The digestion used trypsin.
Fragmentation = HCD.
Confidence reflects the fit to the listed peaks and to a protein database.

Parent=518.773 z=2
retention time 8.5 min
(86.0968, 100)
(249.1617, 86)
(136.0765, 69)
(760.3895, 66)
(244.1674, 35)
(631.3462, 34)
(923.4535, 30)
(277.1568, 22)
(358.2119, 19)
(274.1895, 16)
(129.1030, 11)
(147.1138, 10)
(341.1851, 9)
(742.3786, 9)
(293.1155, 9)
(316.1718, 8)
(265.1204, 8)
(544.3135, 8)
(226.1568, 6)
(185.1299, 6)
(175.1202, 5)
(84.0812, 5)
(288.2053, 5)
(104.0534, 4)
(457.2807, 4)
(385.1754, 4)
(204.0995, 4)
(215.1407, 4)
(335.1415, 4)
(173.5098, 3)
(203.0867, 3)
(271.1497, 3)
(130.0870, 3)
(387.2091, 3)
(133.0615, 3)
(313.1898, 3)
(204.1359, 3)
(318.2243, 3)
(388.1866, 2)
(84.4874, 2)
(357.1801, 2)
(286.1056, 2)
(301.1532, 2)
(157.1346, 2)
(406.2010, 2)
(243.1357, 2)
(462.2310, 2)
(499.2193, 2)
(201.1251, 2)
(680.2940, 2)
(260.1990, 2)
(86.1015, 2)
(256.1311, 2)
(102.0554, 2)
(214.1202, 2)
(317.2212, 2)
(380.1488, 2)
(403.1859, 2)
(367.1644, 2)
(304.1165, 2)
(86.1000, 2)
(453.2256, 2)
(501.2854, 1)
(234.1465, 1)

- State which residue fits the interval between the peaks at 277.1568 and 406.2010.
  A difference of 129.0442 is observed; it matches glutamate (E), residue mass 129.0426.

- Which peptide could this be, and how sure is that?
  IYESSVNPK
Match confidence: secure

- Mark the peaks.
  84.0812 [imm. K-NH3], 86.0968 [imm. L/I], 102.0554 [imm. E], 129.1030 [y1-H2O], 130.0870 [y1-NH3], 136.0765 [imm. Y], 147.1138 [y1], 214.1202 [internal VN], 226.1568 [y2-H2O], 244.1674 [y2], 249.1617 [a2], 265.1204 [internal YE-CO], 277.1568 [b2], 286.1056 [internal ESS-H2O], 293.1155 [internal YE], 301.1532 [internal SVN], 304.1165 [internal ESS], 341.1851 [y3-NH3], 358.2119 [y3], 380.1488 [internal YES], 388.1866 [b3-H2O], 403.1859 [internal ESSV], 406.2010 [b3], 453.2256 [y8-H2O^2], 457.2807 [y4], 462.2310 [y8^2], 544.3135 [y5], 631.3462 [y6], 742.3786 [y7-H2O], 760.3895 [y7], 923.4535 [y8]

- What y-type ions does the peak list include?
  y1, y2, y3, y4, y5, y6, y7 and y8.

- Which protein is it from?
  Threonine synthase (THR4, P16120), residues 407 to 415.